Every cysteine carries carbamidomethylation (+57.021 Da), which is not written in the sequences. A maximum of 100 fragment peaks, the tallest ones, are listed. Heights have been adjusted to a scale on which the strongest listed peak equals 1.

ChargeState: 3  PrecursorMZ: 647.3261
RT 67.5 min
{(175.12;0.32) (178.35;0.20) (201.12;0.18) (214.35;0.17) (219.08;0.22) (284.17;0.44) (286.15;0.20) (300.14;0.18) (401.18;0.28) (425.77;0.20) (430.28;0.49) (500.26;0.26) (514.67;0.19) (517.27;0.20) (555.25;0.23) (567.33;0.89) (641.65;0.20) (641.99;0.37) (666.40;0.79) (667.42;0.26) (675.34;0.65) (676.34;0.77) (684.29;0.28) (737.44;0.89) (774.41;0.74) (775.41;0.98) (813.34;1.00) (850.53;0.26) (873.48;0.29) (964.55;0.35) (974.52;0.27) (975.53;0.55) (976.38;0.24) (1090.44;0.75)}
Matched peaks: 175.12 is y1 +R; 430.28 is y4 +AAL; 567.33 is y5 +H; 284.17 is y5^2+; 666.40 is y6 +V; 737.44 is y7 +A; 850.53 is y8 +L; 425.77 is y8^2+; 286.15 is b2 +RE; 555.25 is b5 +PGD; 684.29 is b6 +E; 813.34 is b7 +E; 976.38 is b8 +Y; 1090.44 is b9 +N; 641.65 is parent-NH3^3+; 641.99 is parent-NH3^3+ isotope
Best candidate: REPGDEEYNLAVHAALR
Posterior probability: 99%
Mods: none
Explained intensity: 53%
Cleavages seen: 11 of 16
Measured neutral mass: 1938.956 Da
Order taken from the database: R1-E2, P3-D5, A14-L16

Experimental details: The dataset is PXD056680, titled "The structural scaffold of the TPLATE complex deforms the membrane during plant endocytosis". Origin (species): Arabidopsis thaliana. Protein digestion was performed with trypsin.